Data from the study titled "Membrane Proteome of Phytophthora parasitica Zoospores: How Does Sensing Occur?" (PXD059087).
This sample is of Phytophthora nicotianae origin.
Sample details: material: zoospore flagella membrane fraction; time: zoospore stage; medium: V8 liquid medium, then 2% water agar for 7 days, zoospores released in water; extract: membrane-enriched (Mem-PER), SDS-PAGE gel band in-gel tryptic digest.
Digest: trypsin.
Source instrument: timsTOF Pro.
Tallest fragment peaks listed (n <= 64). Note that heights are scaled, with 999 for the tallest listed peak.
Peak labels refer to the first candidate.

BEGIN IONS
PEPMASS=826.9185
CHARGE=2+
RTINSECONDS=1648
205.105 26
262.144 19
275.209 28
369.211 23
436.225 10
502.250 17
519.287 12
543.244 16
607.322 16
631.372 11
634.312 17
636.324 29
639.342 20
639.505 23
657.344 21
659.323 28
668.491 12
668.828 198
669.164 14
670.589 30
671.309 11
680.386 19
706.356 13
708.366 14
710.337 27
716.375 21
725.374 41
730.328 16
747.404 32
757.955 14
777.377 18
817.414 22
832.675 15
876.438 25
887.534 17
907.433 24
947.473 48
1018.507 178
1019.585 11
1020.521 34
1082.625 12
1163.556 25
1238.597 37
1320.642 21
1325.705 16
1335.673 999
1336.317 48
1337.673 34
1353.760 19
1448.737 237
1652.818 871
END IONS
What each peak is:
y2	275.209
y4	519.287
y5	634.312
y6	747.404
y7	876.438
y8	947.473
y9	1018.507
y11	1238.597
y13	1448.737
b7	706.356
y4-NH3	502.250
y10-H2O	1163.556
y12-H2O++	659.323
precursor	1652.818
First choice: GFLPGYAAELDEDKK (confidence 98%)
PTMs: none; Formula: C75H113N17O25; Monoisotopic mass: 1651.8094 Da; Intensity explained: 45%; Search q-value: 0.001; Measured neutral mass: 1651.822 Da; Residues whose order the peaks leave open: G1-F2, L3-P4, G5-Y6, E12-D13